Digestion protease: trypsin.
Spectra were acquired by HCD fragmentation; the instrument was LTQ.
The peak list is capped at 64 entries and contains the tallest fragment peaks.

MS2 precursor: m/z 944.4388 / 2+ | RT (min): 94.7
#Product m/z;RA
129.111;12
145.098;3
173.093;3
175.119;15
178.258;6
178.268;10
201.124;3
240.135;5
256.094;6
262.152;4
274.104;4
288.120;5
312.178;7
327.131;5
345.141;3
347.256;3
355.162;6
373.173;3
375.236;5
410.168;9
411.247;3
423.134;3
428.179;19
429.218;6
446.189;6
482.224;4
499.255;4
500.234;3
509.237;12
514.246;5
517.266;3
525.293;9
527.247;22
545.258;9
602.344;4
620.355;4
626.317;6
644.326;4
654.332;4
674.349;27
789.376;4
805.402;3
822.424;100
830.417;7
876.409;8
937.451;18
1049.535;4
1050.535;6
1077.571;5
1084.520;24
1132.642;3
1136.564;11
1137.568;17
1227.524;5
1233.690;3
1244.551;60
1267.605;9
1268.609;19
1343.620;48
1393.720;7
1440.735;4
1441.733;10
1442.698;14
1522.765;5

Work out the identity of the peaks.
a2 at 145.098, b2 at 173.093, y1 at 175.119, internal-TV at 201.124, internal-DGT-H2O at 256.094, internal-DGT at 274.104, b3 at 288.120, y2 at 312.178, b4-H2O at 327.131, b4 at 345.141, internal-DGTV at 373.173, y3 at 411.247, internal-C(cam)FD at 423.134, b5-H2O at 428.179, b5 at 446.189, a6 at 517.266, y4 at 525.293, b6-H2O at 527.247, b6 at 545.258, b7-H2O at 626.317, b7 at 644.326, y5 at 654.332, y7-NH3 at 805.402, y7 at 822.424, y8 at 937.451, y9 at 1084.520, y10-NH3 at 1227.524, y10 at 1244.551, y11 at 1343.620, y12 at 1442.698

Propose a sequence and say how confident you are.
TADGTVVC(cam)FDPAENVHR [0.99]

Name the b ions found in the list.
b2, b3, b4, b5, b6 and b7.

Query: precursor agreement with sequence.
The computed m/z is 944.4363; the error is therefore +2.6 ppm.